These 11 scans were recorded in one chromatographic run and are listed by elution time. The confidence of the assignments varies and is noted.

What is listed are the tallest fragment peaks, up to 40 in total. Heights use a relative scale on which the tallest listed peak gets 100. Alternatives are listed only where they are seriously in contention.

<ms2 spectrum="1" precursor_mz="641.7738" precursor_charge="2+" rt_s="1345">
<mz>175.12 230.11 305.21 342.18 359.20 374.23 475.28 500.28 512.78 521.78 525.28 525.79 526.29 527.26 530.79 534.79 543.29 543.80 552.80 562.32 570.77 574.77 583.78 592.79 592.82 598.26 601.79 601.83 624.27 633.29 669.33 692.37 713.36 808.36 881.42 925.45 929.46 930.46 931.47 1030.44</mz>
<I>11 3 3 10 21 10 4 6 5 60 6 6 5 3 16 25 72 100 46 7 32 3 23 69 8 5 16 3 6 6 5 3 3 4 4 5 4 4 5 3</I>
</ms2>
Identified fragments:
- 175.12: y1
- 359.20: y3
- 543.29: y5
- 342.18: y3-NH3
- 525.28: y5-H2O
- 713.36: y7-H3PO4
- 475.28: b2-H3PO4
- 592.79: parent-H3PO4 2+
- 305.21: tag ion
Proposed peptide: [TMTpro]-S[Phospho]TS[Phospho]PSPSR
Confidence in the match: 65%
Other possibilities: [TMTpro]-S[Phospho]TSPS[Phospho]PSR, probability 30%
Localization is not certain.
Precursor neutral mass: 1281.533 Da

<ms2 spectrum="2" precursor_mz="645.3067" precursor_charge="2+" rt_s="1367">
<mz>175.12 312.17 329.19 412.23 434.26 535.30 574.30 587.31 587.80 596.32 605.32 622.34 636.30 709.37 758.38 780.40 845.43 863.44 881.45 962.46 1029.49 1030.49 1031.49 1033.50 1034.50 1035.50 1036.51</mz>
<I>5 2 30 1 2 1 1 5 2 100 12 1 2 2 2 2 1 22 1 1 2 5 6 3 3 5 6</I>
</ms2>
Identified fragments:
- 175.12: y1
- 329.19: y3
- 434.26: b1
- 535.30: b2
- 622.34: b3
- 709.37: b4
- 780.40: b5
- 312.17: y3-NH3
- 412.23: y4-H3PO4
- 758.38: y8-H3PO4
- 863.44: b6-H3PO4
- 596.32: parent-H3PO4 2+
- 636.30: parent-H2O 2+
Proposed peptide: [TMTpro]-ETSSAT[Phospho]PGR
Confidence in the match: 99%
Calculated mass: 1288.5985 Da
Matched intensity: 76%
Precursor neutral mass: 1288.599 Da

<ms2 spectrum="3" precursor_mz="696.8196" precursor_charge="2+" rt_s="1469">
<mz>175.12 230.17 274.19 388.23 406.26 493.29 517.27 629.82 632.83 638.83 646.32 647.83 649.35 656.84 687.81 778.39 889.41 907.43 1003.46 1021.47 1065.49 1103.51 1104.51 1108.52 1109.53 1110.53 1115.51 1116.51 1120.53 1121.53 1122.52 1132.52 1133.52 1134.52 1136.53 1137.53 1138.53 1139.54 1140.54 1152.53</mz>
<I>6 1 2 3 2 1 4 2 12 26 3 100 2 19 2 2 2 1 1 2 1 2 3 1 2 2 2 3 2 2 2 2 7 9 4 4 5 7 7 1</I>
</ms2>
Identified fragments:
- 175.12: y1
- 274.19: y2
- 388.23: y3
- 517.27: y4
- 646.32: y5
- 406.26: b1
- 493.29: b2
- 889.41: y8-H3PO4
- 649.35: b4-H3PO4
- 778.39: b5-H3PO4
- 907.43: b6-H3PO4
- 1021.47: b7-H3PO4
- 647.83: parent-H3PO4 2+
- 687.81: parent-H2O 2+
Proposed peptide: [TMTpro]-TSS[Phospho]SEENVR
Confidence in the match: 50%
Other possibilities: [TMTpro]-TSSS[Phospho]EENVR, probability 45%
Localization is not certain.
Precursor neutral mass: 1391.625 Da

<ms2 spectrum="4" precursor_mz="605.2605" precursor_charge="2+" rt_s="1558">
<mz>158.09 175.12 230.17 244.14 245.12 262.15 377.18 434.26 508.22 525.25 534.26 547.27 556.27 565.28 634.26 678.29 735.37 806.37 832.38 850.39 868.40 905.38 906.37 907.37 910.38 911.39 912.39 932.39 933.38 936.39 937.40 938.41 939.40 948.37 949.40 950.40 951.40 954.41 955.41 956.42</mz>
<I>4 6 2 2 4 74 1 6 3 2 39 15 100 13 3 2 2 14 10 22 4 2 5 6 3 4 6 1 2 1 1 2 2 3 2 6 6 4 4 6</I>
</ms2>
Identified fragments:
- 175.12: y1
- 262.15: y2
- 377.18: y3
- 508.22: y4
- 434.26: b1
- 948.37: b5
- 158.09: y1-NH3
- 244.14: y2-H2O
- 245.12: y2-NH3
- 678.29: y6-H3PO4
- 735.37: b4-H3PO4
- 850.39: b5-H3PO4
- 556.27: parent-H3PO4 2+
Proposed peptide: [TMTpro]-ETS[Phospho]MDSR
Confidence in the match: 60%
Other possibilities: [TMTpro]-ET[Phospho]SMDSR, probability 40%
Localization is not certain.
Precursor neutral mass: 1208.506 Da

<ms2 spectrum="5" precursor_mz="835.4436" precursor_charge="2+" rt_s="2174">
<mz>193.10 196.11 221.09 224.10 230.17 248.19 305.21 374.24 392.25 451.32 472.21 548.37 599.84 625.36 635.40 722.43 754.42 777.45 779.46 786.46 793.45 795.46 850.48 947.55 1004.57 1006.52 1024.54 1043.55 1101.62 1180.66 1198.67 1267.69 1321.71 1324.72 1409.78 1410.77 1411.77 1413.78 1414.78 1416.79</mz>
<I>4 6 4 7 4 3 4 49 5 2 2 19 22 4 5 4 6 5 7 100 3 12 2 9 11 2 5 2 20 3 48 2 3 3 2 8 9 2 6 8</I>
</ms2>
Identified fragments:
- 451.32: y1
- 548.37: y2
- 635.40: y3
- 722.43: y4
- 779.46: y5
- 947.55: y7
- 1004.57: y8
- 1101.62: y9
- 1198.67: y10
- 599.84: y10 2+
- 472.21: b1
- 1180.66: y10-H2O
- 625.36: b4-H3PO4
- 793.45: b6-H3PO4
- 850.48: b7-H3PO4
- 1024.54: b9-H3PO4
- 786.46: parent-H3PO4 2+
- 305.21: tag ion
Proposed peptide: [TMTpro]-S[Phospho]PPGPAGSSPK[TMTpro]
Confidence in the match: 99%
Calculated mass: 1668.8733 Da
Matched intensity: 64%
Precursor neutral mass: 1668.873 Da

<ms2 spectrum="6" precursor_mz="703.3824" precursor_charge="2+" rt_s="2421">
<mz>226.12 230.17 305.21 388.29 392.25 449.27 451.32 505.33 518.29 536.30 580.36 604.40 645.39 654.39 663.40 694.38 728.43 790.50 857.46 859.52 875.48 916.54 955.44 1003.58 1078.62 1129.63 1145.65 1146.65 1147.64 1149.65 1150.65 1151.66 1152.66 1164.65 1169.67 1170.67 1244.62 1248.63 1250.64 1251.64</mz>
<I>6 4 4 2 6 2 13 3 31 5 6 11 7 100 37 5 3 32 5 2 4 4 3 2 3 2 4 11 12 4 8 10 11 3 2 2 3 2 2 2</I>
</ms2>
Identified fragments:
- 451.32: y1
- 580.36: y2
- 790.50: y4
- 392.25: b1
- 449.27: b2
- 955.44: b6
- 859.52: y5-H3PO4
- 916.54: y6-H3PO4
- 518.29: b3-H3PO4
- 728.43: b5-H3PO4
- 654.39: parent-H3PO4 2+
- 694.38: parent-H2O 2+
- 305.21: tag ion
Proposed peptide: [TMTpro]-SGS[Phospho]PLEK[TMTpro]
Confidence in the match: 99%
Calculated mass: 1404.7511 Da
Matched intensity: 56%
Precursor neutral mass: 1404.750 Da

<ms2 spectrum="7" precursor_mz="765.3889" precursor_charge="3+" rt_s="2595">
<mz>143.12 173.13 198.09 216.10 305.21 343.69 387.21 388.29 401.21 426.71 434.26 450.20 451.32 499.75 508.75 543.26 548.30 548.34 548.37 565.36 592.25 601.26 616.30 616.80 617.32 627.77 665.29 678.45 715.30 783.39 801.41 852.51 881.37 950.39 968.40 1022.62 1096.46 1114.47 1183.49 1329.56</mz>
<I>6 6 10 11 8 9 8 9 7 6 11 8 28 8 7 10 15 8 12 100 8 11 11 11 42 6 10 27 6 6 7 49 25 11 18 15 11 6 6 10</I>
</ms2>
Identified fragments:
- 451.32: y1
- 565.36: y2
- 678.45: y3
- 852.51: y5
- 1022.62: y7
- 434.26: b1
- 548.30: b2
- 715.30: b3
- 1114.47: b7
- 1329.56: b10
- 548.34: y2-NH3
- 617.32: b3-H3PO4
- 801.41: b5-H3PO4
- 881.37: b5-H2O
- 968.40: b6-H2O
- 1096.46: b7-H2O
- 1183.49: b8-H2O
- 198.09: int SQ-H2O
- 216.10: int SQ
- 305.21: tag ion
Proposed peptide: [TMTpro]-ENS[Phospho]PSSQSAGLSSINK[TMTpro]
Confidence in the match: 99%
Calculated mass: 2293.1448 Da
Matched intensity: 71%
Precursor neutral mass: 2293.145 Da

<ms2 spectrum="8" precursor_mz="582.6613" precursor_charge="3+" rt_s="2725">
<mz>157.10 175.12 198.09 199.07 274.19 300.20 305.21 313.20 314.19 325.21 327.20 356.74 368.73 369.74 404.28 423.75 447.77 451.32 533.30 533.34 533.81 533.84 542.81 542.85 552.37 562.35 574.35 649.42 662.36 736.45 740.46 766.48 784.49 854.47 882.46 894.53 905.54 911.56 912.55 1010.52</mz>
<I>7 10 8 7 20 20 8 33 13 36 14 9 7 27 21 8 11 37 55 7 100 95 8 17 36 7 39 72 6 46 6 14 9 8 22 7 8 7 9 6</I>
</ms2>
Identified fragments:
- 451.32: y1
- 552.37: y2
- 649.42: y3
- 325.21: y3 2+
- 736.45: y4
- 368.73: y4 2+
- 404.28: b1
- 882.46: b5
- 1010.52: b6
- 423.75: y5-H2O 2+
- 574.35: b3-H3PO4
- 784.49: b5-H3PO4
- 912.55: b6-H3PO4
- 854.47: a5
- 305.21: tag ion
Proposed peptide: [TMTpro]-VTS[Phospho]PLQSPTK[TMTpro]
Confidence in the match: 85%
Other possibilities: [TMTpro]-VT[Phospho]SPLQSPTK[TMTpro], probability 10%
Localization is not certain.
Calculated mass: 1744.9621 Da
Matched intensity: 41%
Precursor neutral mass: 1744.962 Da

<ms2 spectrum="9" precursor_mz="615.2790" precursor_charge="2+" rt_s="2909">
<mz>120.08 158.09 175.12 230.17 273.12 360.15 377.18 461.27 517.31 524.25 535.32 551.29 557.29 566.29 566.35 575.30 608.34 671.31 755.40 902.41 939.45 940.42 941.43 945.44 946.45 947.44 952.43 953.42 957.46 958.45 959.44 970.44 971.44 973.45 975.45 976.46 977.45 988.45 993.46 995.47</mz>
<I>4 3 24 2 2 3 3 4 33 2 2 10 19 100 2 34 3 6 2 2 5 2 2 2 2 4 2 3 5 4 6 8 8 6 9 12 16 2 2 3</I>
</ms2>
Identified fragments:
- 175.12: y1
- 377.18: y3
- 524.25: y4
- 671.31: y5
- 158.09: y1-NH3
- 273.12: y2-NH3
- 360.15: y3-NH3
- 461.27: b2-H3PO4
- 608.34: b3-H3PO4
- 755.40: b4-H3PO4
- 957.46: b6-H3PO4
- 566.29: parent-H3PO4 2+
- 120.08: Imm-F
Proposed peptide: [TMTpro]-SS[Phospho]FFSDR
Confidence in the match: 50%
Other possibilities: [TMTpro]-S[Phospho]SFFSDR, probability 50%
Localization is not certain.
Precursor neutral mass: 1228.543 Da

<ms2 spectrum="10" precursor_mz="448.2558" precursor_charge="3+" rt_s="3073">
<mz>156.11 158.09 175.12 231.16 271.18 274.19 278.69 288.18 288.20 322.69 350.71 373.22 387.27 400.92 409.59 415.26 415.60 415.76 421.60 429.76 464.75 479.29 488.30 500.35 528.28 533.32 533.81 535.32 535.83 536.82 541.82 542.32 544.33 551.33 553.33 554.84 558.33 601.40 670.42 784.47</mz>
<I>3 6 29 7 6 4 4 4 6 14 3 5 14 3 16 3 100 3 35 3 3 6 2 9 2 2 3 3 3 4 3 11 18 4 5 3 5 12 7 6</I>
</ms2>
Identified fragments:
- 175.12: y1
- 288.20: y2
- 387.27: y3
- 500.35: y4
- 601.40: y5
- 231.16: b1 2+
- 288.18: b2 2+
- 528.28: b6 2+
- 158.09: y1-NH3
- 271.18: y2-NH3
- 670.42: y6-H3PO4
- 784.47: y7-H3PO4
- 558.33: b2-NH3
- 322.69: b3-H3PO4 2+
- 373.22: b4-H3PO4 2+
- 429.76: b5-H3PO4 2+
- 479.29: b6-H3PO4 2+
- 535.83: b7-H3PO4 2+
- 415.60: parent-H3PO4 3+
Proposed peptide: [TMTpro]-RNS[Phospho]TIVLR
Confidence in the match: 99%
Calculated mass: 1341.7454 Da
Matched intensity: 65%
Precursor neutral mass: 1341.746 Da

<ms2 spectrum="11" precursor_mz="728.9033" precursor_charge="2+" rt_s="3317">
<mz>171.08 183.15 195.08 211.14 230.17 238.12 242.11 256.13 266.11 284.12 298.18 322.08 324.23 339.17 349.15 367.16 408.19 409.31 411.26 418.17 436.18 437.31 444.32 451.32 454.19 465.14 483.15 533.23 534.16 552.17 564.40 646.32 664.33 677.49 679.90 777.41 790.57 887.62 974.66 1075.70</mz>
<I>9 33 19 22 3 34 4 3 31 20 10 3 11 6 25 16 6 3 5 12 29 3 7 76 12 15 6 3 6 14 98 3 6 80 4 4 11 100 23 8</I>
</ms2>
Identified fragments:
- 451.32: y1
- 564.40: y2
- 677.49: y3
- 790.57: y4
- 887.62: y5
- 444.32: y5 2+
- 974.66: y6
- 1075.70: y7
- 483.15: b4
- 284.12: b3-H3PO4
- 465.14: b4-H2O
- 552.17: b5-H2O
- 183.15: int PI-CO
- 211.14: int PI
- 298.18: int SPI
- 324.23: int PII
- 411.26: int SPII
- 437.31: int PIIL
Proposed peptide: [Acetyl]-TS[Phospho]ATSPIILK[TMTpro]
Confidence in the match: 80%
Other possibilities: [Acetyl]-T[Phospho]SATSPIILK[TMTpro], probability 20%
Localization is not certain.
Precursor neutral mass: 1455.792 Da

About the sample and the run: Sample: Homo sapiens. Proteins were digested with trypsin. Acquired on Orbitrap Ascend with HCD.